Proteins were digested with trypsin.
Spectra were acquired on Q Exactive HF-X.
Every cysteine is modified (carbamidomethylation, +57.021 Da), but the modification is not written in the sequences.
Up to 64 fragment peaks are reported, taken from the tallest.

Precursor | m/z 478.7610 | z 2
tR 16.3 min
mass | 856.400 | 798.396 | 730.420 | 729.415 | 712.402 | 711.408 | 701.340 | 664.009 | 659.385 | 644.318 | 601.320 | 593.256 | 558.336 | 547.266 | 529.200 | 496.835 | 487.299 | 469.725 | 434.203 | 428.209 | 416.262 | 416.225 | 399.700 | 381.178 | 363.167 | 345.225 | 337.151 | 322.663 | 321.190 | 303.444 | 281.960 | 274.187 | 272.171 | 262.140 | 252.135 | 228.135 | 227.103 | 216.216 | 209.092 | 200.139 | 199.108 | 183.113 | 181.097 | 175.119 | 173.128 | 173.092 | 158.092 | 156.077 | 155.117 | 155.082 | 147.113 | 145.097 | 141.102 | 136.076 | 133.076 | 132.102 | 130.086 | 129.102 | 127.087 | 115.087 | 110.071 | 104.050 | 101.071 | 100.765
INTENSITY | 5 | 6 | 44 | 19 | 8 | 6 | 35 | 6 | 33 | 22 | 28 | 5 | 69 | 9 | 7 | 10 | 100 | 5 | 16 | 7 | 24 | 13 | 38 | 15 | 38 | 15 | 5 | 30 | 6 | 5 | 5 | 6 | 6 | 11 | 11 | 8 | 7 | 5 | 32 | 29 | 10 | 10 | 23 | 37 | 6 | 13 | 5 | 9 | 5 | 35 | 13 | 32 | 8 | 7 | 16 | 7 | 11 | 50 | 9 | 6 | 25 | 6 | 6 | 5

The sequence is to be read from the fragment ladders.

A precursor at m/z 478.7610 with charge 2+ means a neutral mass of 955.507 Da.

Reading from the C-terminal end, the y series starts at water plus a proton (19.018):
y1 175.119: +156.101 = R
y2 274.187: +99.068 = V
y3 345.225: +71.038 = A
y4 416.262: +71.037 = A
y5 487.299: +71.037 = A
y6 558.336: +71.037 = A
y7 659.385: +101.049 = T
y8 730.420: +71.035 = A
Difference between MH+ and the last y ion: 226.09 = perhaps E + P (order unknown)

That gives <226.09>ATAAAAVR; these steps do not settle the rest.

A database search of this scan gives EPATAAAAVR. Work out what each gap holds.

EP weighs 226.095, for the gap of 226.09.
Its calculated mass is 955.509 Da, and the precursor gives 955.507.

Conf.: 0.99
Explained peaks: 158.09 = y1-NH3 | 175.12 = y1 | 199.11 = a2 | 209.09 = b2-H2O | 227.10 = b2 | 274.19 = y2 | 321.19 = y7-H2O²⁺ | 345.23 = y3 | 381.18 = b4-H2O | 416.26 = y4 | 487.30 = y5 | 558.34 = y6 | 659.39 = y7 | 730.42 = y8